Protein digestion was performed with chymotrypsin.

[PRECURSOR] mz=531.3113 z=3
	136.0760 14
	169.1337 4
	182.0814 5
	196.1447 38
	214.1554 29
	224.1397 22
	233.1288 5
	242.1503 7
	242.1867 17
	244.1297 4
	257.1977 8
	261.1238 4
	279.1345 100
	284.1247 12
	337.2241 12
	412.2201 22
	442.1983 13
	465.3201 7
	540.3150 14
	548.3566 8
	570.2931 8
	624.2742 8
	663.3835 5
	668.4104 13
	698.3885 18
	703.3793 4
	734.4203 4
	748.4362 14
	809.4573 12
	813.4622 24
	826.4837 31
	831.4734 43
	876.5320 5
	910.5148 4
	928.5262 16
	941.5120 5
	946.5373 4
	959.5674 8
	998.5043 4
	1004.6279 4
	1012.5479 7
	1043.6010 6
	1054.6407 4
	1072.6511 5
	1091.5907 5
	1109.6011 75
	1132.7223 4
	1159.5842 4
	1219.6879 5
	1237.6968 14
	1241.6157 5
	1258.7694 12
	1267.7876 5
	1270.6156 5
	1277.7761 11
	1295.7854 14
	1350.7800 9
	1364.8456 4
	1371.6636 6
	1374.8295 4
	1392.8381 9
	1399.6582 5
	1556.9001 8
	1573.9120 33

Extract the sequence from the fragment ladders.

In neutral form, the 3+ precursor at m/z 531.3113 has a mass of 1590.912 Da.

y series, read from the C-terminus, beginning at water plus a proton (19.018):
y1 182.0814: +163.0636 = Y
y2 279.1345: +97.0531 = P
y3 442.1983: +163.0638 = Y
y4 570.2931: +128.0948 = K
y5 698.3885: +128.0954 = K
y6 826.4837: +128.0952 = K
y7 941.5120: +115.0283 = D
y8 1012.5479: +71.0359 = A
y9 1109.6011: +97.0532 = P
y10 1237.6968: +128.0957 = K
y11 1350.7800: +113.0832 = L/I
Subtracting the last y ion from MH+: 241.14 = maybe L/I + Q; order not shown

Putting the steps together: <gap 241.14>LKPADKKKYPY. This is not a full sequence. Leu and Ile weigh the same, so both are written L.

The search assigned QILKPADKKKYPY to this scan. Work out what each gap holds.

- QI: calculated 241.143, observed 241.14
The whole peptide comes to 1590.913 Da, against 1590.912 measured.

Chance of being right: 0.99
Labelled peaks: y2 at 279.1345 | y9 at 1109.6011 | y6 at 826.4837 | a2 at 214.1554 | b2-H2O at 224.1397 | int KPAD at 412.2201 | y5 at 698.3885 | int LK at 242.1867 | y10 at 1237.6968 | Imm-Y at 136.0760 | int PADKK at 540.3150 | b11-H2O at 1295.7854 | b7-H2O at 748.4362 | y3 at 442.1983 | int PADKKK at 668.4104 | int PAD at 284.1247 | b3-H2O at 337.2241 | y6-NH3 at 809.4573 | b12-H2O at 1392.8381 | y11 at 1350.7800 | int KK at 257.1977 | int KKKY at 548.3566 | y4 at 570.2931 | y8 at 1012.5479 | b2 at 242.1503 | b4-H2O at 465.3201 | y1 at 182.0814 | y9-H2O at 1091.5907 | y7 at 941.5120 | b8-H2O at 876.5320 | y10-H2O at 1219.6879 | int DK at 244.1297 | y2-H2O at 261.1238 | b9-H2O at 1004.6279 | b10-H2O at 1132.7223